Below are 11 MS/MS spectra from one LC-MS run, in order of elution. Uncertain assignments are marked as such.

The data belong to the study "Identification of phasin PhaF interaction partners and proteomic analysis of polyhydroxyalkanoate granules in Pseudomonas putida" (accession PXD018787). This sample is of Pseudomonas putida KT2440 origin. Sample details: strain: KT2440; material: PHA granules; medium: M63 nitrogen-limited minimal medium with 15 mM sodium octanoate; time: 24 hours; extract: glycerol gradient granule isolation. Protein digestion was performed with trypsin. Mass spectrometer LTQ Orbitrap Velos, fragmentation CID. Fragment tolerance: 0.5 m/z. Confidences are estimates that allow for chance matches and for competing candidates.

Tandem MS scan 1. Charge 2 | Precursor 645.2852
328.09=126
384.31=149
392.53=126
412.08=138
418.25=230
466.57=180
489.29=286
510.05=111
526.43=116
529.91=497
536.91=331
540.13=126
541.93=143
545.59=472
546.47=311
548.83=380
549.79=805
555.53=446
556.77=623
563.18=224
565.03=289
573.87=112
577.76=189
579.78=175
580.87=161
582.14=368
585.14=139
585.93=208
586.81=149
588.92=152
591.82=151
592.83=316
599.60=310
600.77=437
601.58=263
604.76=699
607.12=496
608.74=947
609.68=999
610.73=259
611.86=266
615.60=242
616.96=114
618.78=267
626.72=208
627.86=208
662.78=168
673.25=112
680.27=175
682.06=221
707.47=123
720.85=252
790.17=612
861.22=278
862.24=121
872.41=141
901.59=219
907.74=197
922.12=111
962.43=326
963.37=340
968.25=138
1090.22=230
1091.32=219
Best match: AQQTADE[Carbamidomethyl]ANER, probability 60%; else AQQTAD[Carbamidomethyl]EANER, probability 15%
Same sequence; the site is what is uncertain.
Precursor neutral mass: 1288.556 Da
Fragment annotation (top candidate):
ion	m/z
b_3	328.09
b_4-NH3	412.08
y_3	418.25
y_4	489.29
y_9 2+	545.59
y_10 2+	609.68
y_6	790.17
y_7	861.22
y_7 isotope	862.24
b_8	872.41
y_8	962.43

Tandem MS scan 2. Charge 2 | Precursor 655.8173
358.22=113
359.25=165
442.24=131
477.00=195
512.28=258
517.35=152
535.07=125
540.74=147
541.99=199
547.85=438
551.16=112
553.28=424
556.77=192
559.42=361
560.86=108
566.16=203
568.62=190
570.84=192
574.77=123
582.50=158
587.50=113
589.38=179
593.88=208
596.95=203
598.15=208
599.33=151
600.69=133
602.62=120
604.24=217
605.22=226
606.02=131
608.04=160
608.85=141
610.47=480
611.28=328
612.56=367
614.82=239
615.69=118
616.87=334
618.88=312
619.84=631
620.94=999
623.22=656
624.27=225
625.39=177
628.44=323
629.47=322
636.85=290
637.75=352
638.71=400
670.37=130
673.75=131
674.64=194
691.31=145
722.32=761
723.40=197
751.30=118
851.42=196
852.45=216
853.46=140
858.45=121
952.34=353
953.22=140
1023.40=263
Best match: TN[Deamidated]AATEVGAHGGPK, probability 99%
Share of listed intensity explained: 26%
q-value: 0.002
Precursor neutral mass: 1309.620 Da
Residues whose order the peaks leave open: T1-N2, A9-H10, G11-K14
Fragment annotation:
ion	m/z
y_4	358.22
b_4	359.25
b_5-H2O	442.24
y_11 2+	512.28
y_12 2+	547.85
y_6	566.16
y_13 2+ or y_7-H2O	605.22
y_7	623.22
y_7 isotope	624.27
y_8	722.32
y_8 isotope	723.40
y_9	851.42
y_10	952.34
y_11	1023.40

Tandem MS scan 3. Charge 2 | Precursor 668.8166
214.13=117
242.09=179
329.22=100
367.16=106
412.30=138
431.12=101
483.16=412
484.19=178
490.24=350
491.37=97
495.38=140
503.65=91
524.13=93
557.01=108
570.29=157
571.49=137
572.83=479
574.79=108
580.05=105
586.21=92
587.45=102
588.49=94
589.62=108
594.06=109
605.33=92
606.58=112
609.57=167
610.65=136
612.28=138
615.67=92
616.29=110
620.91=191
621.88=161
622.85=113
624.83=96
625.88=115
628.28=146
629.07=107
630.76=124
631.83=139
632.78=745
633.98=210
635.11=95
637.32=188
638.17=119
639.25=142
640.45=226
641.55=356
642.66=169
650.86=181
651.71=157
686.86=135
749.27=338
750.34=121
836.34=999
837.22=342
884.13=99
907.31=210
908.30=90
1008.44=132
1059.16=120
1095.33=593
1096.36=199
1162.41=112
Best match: [Carbamidomethyl]-LASTASSGDSEVR, probability 50%
Precursor neutral mass: 1335.619 Da
Fragment annotation:
ion	m/z
a_2	214.13
b_2	242.09
b_3	329.22
b_5-H2O	483.16
b_5-H2O isotope	484.19
y_4	490.24
y_4 isotope	491.37
b_6-H2O	570.29
y_5	605.33
y_7	749.27
y_7 isotope	750.34
y_8	836.34
y_8 isotope	837.22
y_9	907.31
y_9 isotope	908.30
y_10	1008.44
y_11	1095.33
y_11 isotope	1096.36
b_12	1162.41

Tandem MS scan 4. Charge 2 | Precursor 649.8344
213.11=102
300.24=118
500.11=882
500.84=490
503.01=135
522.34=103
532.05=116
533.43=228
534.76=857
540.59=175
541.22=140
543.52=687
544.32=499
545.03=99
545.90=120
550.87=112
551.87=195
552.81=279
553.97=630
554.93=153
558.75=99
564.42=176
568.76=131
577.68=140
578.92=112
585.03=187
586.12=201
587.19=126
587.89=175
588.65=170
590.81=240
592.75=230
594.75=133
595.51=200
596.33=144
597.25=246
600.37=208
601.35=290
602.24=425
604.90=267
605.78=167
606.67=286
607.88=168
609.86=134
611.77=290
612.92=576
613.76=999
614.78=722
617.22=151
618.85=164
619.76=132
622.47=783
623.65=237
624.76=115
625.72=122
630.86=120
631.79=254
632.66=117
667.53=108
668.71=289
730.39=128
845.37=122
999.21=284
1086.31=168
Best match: LVSPGN[Deamidated]QAGAGQAK, probability 45%
Precursor neutral mass: 1297.654 Da
Fragment annotation:
ion	m/z
b_2	213.11
b_3	300.24
y_11 2+	500.11
a_6	541.22
y_7	602.24
y_8	730.39
y_9	845.37

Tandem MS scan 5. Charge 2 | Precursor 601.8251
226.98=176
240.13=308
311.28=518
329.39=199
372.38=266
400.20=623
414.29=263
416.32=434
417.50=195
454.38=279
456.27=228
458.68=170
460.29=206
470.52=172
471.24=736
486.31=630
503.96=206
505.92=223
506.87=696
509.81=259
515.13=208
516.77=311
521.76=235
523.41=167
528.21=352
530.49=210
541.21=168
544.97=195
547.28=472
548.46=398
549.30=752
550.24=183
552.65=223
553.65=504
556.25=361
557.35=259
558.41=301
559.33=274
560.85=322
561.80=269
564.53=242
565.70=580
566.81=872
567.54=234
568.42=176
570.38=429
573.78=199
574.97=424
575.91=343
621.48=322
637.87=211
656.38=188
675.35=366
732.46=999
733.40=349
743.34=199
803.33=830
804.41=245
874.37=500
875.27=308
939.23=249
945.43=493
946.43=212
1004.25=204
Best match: [Carbamidomethyl]-VTAAAGQSTLAR, probability 70%
Precursor neutral mass: 1201.636 Da
Fragment annotation:
ion	m/z
b_2-H2O	240.13
b_4	400.20
y_4	460.29
b_5	471.24
b_6	528.21
y_5	547.28
b_7	656.38
y_6	675.35
y_7	732.46
y_7 isotope	733.40
b_8	743.34
y_8	803.33
y_8 isotope	804.41
y_9	874.37
y_9 isotope	875.27
y_10	945.43
y_10 isotope	946.43

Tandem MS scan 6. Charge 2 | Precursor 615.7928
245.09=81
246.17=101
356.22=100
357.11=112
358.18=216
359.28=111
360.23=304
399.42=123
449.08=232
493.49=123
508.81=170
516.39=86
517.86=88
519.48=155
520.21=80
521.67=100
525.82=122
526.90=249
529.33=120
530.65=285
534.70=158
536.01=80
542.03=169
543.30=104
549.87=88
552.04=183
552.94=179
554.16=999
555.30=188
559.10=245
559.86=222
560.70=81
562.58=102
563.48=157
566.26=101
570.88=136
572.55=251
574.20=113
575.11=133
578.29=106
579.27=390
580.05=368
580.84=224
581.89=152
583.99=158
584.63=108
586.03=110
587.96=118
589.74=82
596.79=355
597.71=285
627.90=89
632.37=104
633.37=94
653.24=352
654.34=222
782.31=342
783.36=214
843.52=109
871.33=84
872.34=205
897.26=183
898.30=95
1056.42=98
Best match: LGYDEVH[Carbamidomethyl]NAR, probability 90%
Share of listed intensity explained: 32%
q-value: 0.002
Precursor neutral mass: 1229.571 Da
Residues whose order the peaks leave open: L1-G2
Fragment annotation:
ion	m/z
y_2	246.17
y_3	360.23
b_4	449.08
y_8 2+	530.65
y_4	554.16
y_4 isotope	555.30
b_5	578.29
y_5	653.24
y_6	782.31
y_6 isotope	783.36
b_7	871.33
y_7	897.26
y_7 isotope	898.30
b_9	1056.42

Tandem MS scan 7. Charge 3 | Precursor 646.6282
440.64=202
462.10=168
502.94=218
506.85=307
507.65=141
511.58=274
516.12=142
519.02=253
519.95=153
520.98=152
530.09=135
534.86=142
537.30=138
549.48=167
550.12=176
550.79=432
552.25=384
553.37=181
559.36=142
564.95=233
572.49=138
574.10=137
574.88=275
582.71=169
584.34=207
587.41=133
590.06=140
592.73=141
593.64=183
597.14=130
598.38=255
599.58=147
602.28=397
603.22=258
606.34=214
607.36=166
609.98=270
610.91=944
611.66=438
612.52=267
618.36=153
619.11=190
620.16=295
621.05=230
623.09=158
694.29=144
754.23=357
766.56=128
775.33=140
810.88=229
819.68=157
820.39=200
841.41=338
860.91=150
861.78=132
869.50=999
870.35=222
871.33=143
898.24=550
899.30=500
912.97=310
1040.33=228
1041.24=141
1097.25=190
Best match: LSVSGH[Carbamidomethyl]TDSVGSDSYNQK, probability 30%; else LSVSGHTD[Carbamidomethyl]SVGSDSYNQK, probability 10%
Same sequence; the site is what is uncertain.
Precursor neutral mass: 1936.863 Da
Fragment annotation (top candidate):
ion	m/z
b_11 2+	549.48
y_4	552.25
y_4 isotope	553.37
b_12 2+	592.73
y_6	754.23
b_15 2+	775.33
y_15 2+	819.68
y_7	841.41
y_16 2+	869.50
y_8	898.24
y_17 2+	912.97
b_10	1040.33
b_10 isotope	1041.24

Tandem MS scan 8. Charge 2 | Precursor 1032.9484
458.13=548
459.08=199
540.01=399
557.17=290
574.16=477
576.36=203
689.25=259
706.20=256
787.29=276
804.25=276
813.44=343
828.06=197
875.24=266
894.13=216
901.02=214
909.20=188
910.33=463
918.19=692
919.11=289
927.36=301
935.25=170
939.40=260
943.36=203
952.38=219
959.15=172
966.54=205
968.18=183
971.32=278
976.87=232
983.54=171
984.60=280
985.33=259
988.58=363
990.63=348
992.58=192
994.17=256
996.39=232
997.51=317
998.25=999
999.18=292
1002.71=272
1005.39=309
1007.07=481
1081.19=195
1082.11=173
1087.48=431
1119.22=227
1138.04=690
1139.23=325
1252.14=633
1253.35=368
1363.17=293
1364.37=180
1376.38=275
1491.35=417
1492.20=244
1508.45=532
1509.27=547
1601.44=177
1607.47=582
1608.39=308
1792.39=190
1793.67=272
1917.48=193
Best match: [Carbamidomethyl]-TNNAVQQNGYNDDGNEVR, probability 70%
Precursor neutral mass: 2063.882 Da
Fragment annotation:
ion	m/z
b_4	458.13
b_4 isotope	459.08
b_5-NH3	540.01
b_5	557.17
y_5	574.16
y_6	689.25
y_7-NH3	787.29
y_7	804.25
b_7	813.44
b_8-H2O	909.20
b_8-NH3	910.33
y_8	918.19
y_8 isotope	919.11
b_8	927.36
y_9	1081.19
y_10	1138.04
y_10 isotope	1139.23
y_11	1252.14
b_12	1376.38
b_13	1491.35
b_13 isotope	1492.20
y_13	1508.45
y_13 isotope	1509.27
y_14	1607.47
y_14 isotope	1608.39
y_16	1792.39

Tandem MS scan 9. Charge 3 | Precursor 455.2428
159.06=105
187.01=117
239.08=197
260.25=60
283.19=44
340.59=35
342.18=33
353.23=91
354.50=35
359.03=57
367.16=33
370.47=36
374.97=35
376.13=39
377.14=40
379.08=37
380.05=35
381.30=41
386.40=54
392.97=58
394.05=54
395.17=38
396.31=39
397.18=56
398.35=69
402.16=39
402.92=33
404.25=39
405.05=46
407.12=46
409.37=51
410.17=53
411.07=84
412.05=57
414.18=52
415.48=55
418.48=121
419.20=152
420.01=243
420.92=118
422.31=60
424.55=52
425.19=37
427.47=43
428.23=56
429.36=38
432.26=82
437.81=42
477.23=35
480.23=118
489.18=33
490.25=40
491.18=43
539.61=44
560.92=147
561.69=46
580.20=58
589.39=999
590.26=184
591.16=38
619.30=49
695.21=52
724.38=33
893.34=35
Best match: SVVKPNSYGD[Carbamidomethyl]IK, probability 55%; else SVVK[Carbamidomethyl]PNSYGDIK, probability 10%
Same sequence; the site is what is uncertain.
Precursor neutral mass: 1362.707 Da
Fragment annotation (top candidate):
ion	m/z
a_2	159.06
b_2	187.01
y_2	260.25
b_4-H2O	396.31
y_7-H2O 2+	418.48
y_3	432.26
y_4	489.18
y_10 2+	589.39

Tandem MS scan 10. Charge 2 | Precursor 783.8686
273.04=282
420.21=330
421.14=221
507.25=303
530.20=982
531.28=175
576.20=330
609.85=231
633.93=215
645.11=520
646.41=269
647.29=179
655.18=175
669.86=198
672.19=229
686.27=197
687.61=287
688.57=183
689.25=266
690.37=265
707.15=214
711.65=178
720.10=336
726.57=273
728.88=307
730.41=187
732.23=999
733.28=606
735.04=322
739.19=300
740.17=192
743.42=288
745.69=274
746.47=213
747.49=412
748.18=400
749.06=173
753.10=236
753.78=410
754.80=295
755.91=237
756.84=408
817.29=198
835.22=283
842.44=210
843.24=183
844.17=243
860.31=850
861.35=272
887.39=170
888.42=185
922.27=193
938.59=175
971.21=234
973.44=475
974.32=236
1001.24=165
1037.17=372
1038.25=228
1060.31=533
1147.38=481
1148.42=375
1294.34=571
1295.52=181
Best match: [Carbamidomethyl]-TNFSSLQSDPQASK, probability 40%
Precursor neutral mass: 1565.723 Da
Fragment annotation:
ion	m/z
b_2	273.04
b_3	420.21
b_4	507.25
y_5	530.20
y_5 isotope	531.28
b_5-H2O	576.20
y_6	645.11
b_6-H2O	689.25
b_6	707.15
y_7	732.23
y_7 isotope	733.28
b_7-H2O	817.29
b_7	835.22
y_8	860.31
y_8 isotope	861.35
b_8	922.27
y_9	973.44
y_9 isotope	974.32
b_9	1037.17
b_9 isotope	1038.25
y_10	1060.31
y_11	1147.38
y_11 isotope	1148.42
y_12	1294.34
y_12 isotope	1295.52

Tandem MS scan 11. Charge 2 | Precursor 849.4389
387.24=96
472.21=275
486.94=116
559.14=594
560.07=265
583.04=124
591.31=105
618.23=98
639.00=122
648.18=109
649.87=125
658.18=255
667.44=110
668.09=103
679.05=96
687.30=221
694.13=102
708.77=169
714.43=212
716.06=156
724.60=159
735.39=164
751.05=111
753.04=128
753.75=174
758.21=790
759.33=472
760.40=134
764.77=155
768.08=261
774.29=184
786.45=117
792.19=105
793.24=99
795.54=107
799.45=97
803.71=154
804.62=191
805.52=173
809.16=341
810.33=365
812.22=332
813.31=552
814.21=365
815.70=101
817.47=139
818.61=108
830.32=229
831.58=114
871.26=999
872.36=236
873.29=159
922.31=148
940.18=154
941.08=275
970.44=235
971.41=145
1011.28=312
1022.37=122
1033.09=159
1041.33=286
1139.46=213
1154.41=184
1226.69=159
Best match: N[Deamidated]GDQQLAVLAQSPSLR, probability 85%; else NGDQ[Deamidated]QLAVLAQSPSLR, probability 5%; else NGDQQ[Deamidated]LAVLAQSPSLR, probability 5%
Same sequence; the site is what is uncertain.
Share of listed intensity explained: 44%
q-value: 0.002
Precursor neutral mass: 1696.863 Da
Residues whose order the peaks leave open: N1-Q5, P13-R16
Fragment annotation (top candidate):
ion	m/z
y_4	472.21
y_5	559.14
y_5 isotope	560.07
b_6-H2O	639.00
y_6	687.30
y_7	758.21
y_7 isotope	759.33
b_8-H2O	809.16
y_8	871.26
y_8 isotope	872.36
b_9-H2O	922.31
b_9	940.18
y_9	970.44
y_9 isotope	971.41
b_10	1011.28
y_10	1041.33
b_11	1139.46
y_11	1154.41